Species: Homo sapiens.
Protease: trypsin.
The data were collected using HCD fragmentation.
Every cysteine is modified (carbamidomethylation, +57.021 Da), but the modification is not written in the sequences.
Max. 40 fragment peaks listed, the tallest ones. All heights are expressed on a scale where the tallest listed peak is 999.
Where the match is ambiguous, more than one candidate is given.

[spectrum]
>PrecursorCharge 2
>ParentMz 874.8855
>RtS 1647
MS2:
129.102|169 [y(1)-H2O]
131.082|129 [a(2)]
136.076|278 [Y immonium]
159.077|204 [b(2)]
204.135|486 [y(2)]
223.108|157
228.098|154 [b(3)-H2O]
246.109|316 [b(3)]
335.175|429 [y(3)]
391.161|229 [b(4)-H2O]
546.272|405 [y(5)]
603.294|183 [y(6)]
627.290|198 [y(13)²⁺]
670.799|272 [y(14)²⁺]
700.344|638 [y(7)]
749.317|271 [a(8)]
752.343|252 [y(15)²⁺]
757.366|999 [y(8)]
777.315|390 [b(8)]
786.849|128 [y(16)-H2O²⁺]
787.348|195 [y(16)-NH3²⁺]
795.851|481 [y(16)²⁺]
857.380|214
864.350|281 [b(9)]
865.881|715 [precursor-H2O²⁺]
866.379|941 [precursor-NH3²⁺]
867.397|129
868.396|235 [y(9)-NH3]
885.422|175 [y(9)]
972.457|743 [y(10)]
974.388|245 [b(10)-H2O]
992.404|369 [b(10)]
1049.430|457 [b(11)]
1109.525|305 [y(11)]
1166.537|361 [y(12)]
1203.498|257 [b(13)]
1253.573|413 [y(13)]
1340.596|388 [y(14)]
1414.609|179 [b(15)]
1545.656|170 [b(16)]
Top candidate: SASYSSGHSQGPGPNMGK, 0.99
PTMs: none
Molecular formula: C71H109N23O27S
Explained intensity: 96%
Cleavages seen: 14 of 17
Species: Homo sapiens
Residues the ladder does not order: S1-A2, P14-N15, G17-K18